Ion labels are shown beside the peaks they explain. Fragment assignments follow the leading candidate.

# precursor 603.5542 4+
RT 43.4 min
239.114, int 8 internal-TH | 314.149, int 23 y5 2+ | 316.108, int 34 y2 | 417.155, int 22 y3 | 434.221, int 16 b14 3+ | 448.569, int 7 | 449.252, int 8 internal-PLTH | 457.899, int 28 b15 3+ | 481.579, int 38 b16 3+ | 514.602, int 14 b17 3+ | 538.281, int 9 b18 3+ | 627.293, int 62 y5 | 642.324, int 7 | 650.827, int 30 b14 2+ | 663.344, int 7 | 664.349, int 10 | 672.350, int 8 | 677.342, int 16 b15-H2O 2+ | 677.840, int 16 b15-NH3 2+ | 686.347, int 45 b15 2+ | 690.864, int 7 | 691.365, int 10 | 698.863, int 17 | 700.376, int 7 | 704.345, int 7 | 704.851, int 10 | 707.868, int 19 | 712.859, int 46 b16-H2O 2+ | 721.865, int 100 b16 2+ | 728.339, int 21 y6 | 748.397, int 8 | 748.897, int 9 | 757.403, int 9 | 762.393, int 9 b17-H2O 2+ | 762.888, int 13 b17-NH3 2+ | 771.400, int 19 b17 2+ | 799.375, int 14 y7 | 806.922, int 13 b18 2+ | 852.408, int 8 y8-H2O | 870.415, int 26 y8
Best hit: DRSRRAGSGVGSGGAAVAATPLTHC(cam) (prob. 90%)
PTMs: carbamidomethylation on C25
Calculated mass: 2410.1884 Da
Matched intensity: 82%
Bond coverage: 9 of 24
Source protein: PHD finger protein 14 isoform X1 (LOC113500783, A0A7E5WAL0)
Position in protein: 937-961
Residues whose order the peaks leave open: D1-G14, P21-L22, H24-C25

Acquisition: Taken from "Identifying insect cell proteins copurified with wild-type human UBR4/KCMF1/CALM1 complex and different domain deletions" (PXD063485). Organism: Trichoplusia ni. Complexes overexpressed in High Five cells, purified by HisTrap and size-exclusion chromatography; in-solution urea denaturation, DTT/IAA, digestion with trypsin, LysC or AspN (semi-specific N-terminal search); Orbitrap Exploris 480. Sample details: strain: High Five cells; material: purified recombinant human UBR4/KCMF1/CALM1 complex with copurified insect proteins; extract: HisTrap affinity and size-exclusion purification. For digestion, Asp-N was used. Which instrument and fragmentation? Orbitrap Exploris 480 and HCD.